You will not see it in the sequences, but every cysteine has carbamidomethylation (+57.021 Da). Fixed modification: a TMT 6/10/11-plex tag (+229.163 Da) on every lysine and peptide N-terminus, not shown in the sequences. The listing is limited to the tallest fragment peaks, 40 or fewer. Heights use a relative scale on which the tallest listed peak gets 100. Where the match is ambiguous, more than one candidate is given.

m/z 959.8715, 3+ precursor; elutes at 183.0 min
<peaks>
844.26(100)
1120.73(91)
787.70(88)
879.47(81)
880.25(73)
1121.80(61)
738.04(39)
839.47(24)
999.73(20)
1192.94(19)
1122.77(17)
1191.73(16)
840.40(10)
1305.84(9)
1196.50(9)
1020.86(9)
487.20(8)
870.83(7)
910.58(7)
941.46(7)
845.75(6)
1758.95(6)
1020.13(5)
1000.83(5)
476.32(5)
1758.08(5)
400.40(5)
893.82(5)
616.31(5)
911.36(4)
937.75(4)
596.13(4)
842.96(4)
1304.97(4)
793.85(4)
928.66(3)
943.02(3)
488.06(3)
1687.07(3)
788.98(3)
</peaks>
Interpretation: LSDLELVTMGDAVLAPLAPAALSPQR (confidence 0.90)
Modifications: only the fixed ones
Molecular formula: C125[13C]4H218N31[15N]O39S
Theoretical neutral mass: 2876.5884 Da
Precursor mass error: +1.5 ppm
Share of listed intensity explained: 77%
Backbone bonds with an ion: 9 of 25
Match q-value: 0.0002
Source protein: Uncharacterized protein (PAPYR_757, A0ABQ8UYV0)
Position in protein: 1064-1089
Residues whose order the peaks leave open: L1-V7, T8-D11, A12-V13, P16-L17, P19-L22, P24-R26
Peak labels:
* 400.40 = y3
* 487.20 = y4
* 488.06 = y4 13C
* 738.04 = y15^2
* 787.70 = b13^2 or b5
* 839.47 = y8
* 840.40 = y8 13C
* 844.26 = b14^2
* 870.83 = b15-H2O^2
* 879.47 = b15^2
* 910.58 = y9
* 999.73 = b7
* 1000.83 = b7 13C
* 1020.13 = b18^2
* 1120.73 = y11
* 1121.80 = y11 13C
* 1191.73 = y12
* 1196.50 = b22^2
* 1304.97 = y13
* 1687.07 = b14
* 1758.08 = b15
* 1758.95 = b15 13C

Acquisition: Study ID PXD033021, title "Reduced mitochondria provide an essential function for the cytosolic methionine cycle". The sample derives from Paratrimastix pyriformis. Conditions of this sample: material: cells; tmt channels: differential centrifugation subcellular fractions (LOPIT). The proteins had been digested by trypsin. Acquisition details: instrument Orbitrap Fusion, fragmentation CID. MS2 resolution: low (0.5 m/z tolerance).